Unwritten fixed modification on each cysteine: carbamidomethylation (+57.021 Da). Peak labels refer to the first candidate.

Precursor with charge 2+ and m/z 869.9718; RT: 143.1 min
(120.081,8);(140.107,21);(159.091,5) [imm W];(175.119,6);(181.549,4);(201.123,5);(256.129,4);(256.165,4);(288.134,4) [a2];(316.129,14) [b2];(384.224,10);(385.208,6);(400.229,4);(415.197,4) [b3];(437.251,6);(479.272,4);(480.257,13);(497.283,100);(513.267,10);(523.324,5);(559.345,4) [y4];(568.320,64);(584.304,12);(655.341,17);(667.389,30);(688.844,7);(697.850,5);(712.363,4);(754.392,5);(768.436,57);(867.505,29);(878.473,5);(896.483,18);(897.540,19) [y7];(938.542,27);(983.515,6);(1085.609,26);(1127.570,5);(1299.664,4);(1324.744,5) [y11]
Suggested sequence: WEVADLQPQLKIDK(prop) [very low, 25%]; else WEVADLQPQLK(prop)IDK [very low, 15%]
The doubt is over which residue is modified.

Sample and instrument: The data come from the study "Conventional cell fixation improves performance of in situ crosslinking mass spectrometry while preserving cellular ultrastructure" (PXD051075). Species listed for the study: Escherichia coli and Homo sapiens. The sample: strain: A549; material: cells; treatment: 4% formaldehyde fixation; dose: 1 mM labeling reagent; time: 30 min labeling; medium: Ham's F-12K with 10% FBS. Proteins were digested with trypsin. Peptides were fragmented with HCD and the spectra were recorded on Orbitrap Eclipse.